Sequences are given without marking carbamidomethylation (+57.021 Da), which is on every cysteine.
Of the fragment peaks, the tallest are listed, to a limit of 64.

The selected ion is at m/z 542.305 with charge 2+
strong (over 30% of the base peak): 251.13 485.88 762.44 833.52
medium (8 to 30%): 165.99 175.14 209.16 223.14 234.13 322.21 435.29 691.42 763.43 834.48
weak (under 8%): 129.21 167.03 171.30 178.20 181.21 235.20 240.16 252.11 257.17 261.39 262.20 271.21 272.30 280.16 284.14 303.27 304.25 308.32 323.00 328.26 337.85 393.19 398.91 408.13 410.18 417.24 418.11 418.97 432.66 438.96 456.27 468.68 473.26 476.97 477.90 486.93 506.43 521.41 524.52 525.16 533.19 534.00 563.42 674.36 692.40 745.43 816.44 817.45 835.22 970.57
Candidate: IHAAQKPYR, probability 0.99
Mods: none | Chemical formula: C49H78N16O12 | Theoretical neutral mass: 1082.5985 Da | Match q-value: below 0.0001 | Protein: Zinc finger protein 668 (ZNF668, Q96K58) | Protein's organism: Homo sapiens | Observed mass: 1082.595 Da | Order not shown by the fragments: P7-Y8
Ion assignments:
- 175.14: y1+
- 223.14: a2+
- 234.13: b2-NH3+
- 251.13: b2+
- 322.21: b3+
- 435.29: y3+
- 485.88: y8++
- 563.42: y4+
- 691.42: y5+
- 692.40: y5+ 13C
- 745.43: y6-NH3+
- 762.44: y6+
- 763.43: y6+ 13C
- 816.44: y7-NH3+
- 817.45: y7-NH3+ 13C
- 833.52: y7+
- 834.48: y7+ 13C
- 970.57: y8+

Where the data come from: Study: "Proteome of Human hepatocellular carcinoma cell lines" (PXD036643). The biological source of the sample is Homo sapiens. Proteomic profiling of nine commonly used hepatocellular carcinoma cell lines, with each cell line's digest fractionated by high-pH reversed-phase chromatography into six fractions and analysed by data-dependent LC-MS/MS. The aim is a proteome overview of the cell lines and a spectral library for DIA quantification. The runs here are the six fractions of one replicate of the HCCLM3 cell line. Recorded for this sample: run type: fraction series; strain: HCCLM3; material: cultured cells; health: hepatocellular carcinoma; medium: DMEM with 10% fetal bovine serum; extract: whole-cell lysate tryptic peptides, high-pH reversed-phase fractionated; fraction: 4. The protein sample was treated with trypsin for digestion. Peptides were fragmented with HCD and the spectra were recorded on Q Exactive HF. Fragment m/z values are accurate only to about 0.5.